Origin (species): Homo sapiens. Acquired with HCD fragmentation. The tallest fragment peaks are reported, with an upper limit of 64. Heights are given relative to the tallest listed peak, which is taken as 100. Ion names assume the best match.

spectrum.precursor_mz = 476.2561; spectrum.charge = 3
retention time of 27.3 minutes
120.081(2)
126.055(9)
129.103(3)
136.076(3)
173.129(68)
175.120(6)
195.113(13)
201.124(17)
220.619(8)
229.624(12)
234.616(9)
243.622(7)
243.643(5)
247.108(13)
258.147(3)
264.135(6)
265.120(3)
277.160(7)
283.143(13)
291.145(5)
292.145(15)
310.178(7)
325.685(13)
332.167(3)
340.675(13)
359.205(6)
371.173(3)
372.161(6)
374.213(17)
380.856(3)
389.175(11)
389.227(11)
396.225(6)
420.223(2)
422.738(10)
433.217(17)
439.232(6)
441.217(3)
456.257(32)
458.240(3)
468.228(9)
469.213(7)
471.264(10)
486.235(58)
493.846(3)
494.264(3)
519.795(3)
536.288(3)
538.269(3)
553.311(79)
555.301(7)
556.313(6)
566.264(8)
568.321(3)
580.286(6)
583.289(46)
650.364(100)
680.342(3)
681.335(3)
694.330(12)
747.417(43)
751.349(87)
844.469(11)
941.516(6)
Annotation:
ion	m/z
y1	175.120
y3	359.205
y4	456.257
y5	553.311
y5++	277.160
y6	650.364
y6++	325.685
y7	747.417
y7++	374.213
y8	844.469
y8++	422.738
y9	941.516
y9++	471.264
y10++	519.795
y11++	568.321
b4	486.235
b5	583.289
b6	680.342
y4-NH3	439.232
y5-NH3	536.288
b3-H2O	371.173
b3-NH3	372.161
b4-H2O	468.228
b4-NH3	469.213
b5-NH3	566.264
a2	264.135
a4	458.240
internal PP	195.113
imm. Y	136.076
Matches:
#1 QYPPPPPPPPPSR [0.99]
Molecular formula: C68H99N17O17; Precursor error: +4.2 ppm; Bond coverage: 10 of 12; Source protein: Probable ATP-dependent RNA helicase DDX17 (DDX17, Q92841); Location: 716-728; Organism: Homo sapiens; Neutral mass: 1425.746 Da